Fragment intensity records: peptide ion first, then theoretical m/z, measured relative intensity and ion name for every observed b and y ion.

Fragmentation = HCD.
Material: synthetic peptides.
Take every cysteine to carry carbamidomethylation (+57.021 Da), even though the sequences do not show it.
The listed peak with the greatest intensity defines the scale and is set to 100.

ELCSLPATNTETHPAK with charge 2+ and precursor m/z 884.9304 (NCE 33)
147.113  4 <y1> / 243.134  12 <b2> / 315.203  11 <y3> / 403.165  7 <b3> /
452.262  5 <y4> / 490.197  7 <b4> / 553.309  5 <y5> / 583.794  4 <y11 2+> /
897.442  6 <y8> / 998.490  11 <y9> / 1069.527  9 <y10> / 1166.580  100 <y11> /
1279.664  3 <y12> / 1366.696  6 <y13>

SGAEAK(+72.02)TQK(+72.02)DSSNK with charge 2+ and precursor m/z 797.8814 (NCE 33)
145.061  25 <b2> / 216.098  39 <b3> / 345.140  23 <b4> / 348.188  20 <y3> /
416.178  35 <b5> / 435.220  25 <y4> / 550.247  32 <y5> / 750.363  40 <y6> /
878.421  28 <y7> / 979.469  100 <y8> / 1179.585  44 <y9> / 1250.622  46 <y10>

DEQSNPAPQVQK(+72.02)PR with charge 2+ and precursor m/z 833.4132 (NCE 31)
175.119  27 <y1> / 245.077  31 <b2> / 272.172  27 <y2> / 373.135  19 <b3> /
460.167  10 <b4> / 462.767  23 <y7 2+> / 472.288  10 <y3> / 498.285  1 <y8 2+> /
546.812  5 <y9 2+> / 574.210  1 <b5> / 600.346  13 <y4> / 603.833  4 <y10 2+> /
647.349  1 <y11 2+> / 671.263  2 <b6> / 699.415  9 <y5> / 742.300  3 <b7> /
775.900  1 <y13 2+> / 827.473  4 <y6> / 924.526  100 <y7> / 995.563  10 <y8> /
1092.616  84 <y9> / 1206.659  10 <y10> / 1293.691  9 <y11> / 1394.655  1 <b12>

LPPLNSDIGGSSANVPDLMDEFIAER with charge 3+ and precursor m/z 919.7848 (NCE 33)
175.119  27 <y1> / 211.144  16 <b2> / 375.199  12 <y3> / 535.324  7 <b5> /
635.351  9 <y5> / 668.316  12 <y11 2+> / 737.383  5 <b7> / 764.394  21 <y6> /
850.467  14 <b8> / 879.421  28 <y7> / 907.488  6 <b9> / 1010.461  21 <y8> /
1123.545  24 <y9> / 1209.611  8 <b13> / 1238.572  11 <y10> / 1323.654  10 <b14> /
1335.625  100 <y11> / 1422.722  8 <b15>

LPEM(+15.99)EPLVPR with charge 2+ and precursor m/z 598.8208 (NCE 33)
175.119  17 <y1> / 211.144  11 <b2> / 272.172  37 <y2> / 291.192  3 <y5 2+> /
340.187  6 <b3> / 371.240  7 <y3> / 429.231  1 <y7 2+> / 484.324  5 <y4> /
487.222  3 <b4> / 493.752  1 <y8 2+> / 542.279  100 <y9 2+> / 581.377  99 <y5> /
616.265  5 <b5> / 710.420  27 <y6> / 713.317  4 <b6> / 826.401  2 <b7> /
857.455  28 <y7> / 925.470  1 <b8> / 986.498  31 <y8> / 1083.550  11 <y9>

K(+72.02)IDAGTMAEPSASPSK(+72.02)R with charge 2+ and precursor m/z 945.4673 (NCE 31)
175.119  16 <y1> / 314.207  26 <b2> / 375.235  3 <y2> / 429.234  26 <b3> /
462.267  1 <y3> / 495.234  1 <b9 2+> / 500.271  7 <b4> / 551.280  2 <y10 2+> /
557.293  16 <b5> / 559.320  22 <y4> / 646.352  9 <y5> / 658.341  3 <b6> /
717.389  4 <y6> / 804.421  1 <y7> / 845.409  1 <y16 2+> / 860.418  3 <b8> /
901.474  100 <y8> / 989.461  1 <b9> / 1030.516  18 <y9> / 1101.553  22 <y10> /
1232.594  14 <y11> / 1331.615  2 <b13> / 1333.642  6 <y12> / 1390.663  18 <y13> /
1461.700  6 <y14> / 1576.727  10 <y15>

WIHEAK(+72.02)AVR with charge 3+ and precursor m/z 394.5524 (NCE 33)
175.119  100 <y1> / 273.174  4 <y4 2+> / 274.187  25 <y2> / 345.224  84 <y3> /
437.230  10 <b3> / 441.743  56 <y7 2+> / 545.341  32 <y4> / 566.272  3 <b4> /
616.378  54 <y5> / 637.309  21 <b5> / 745.420  85 <y6> / 882.479  8 <y7>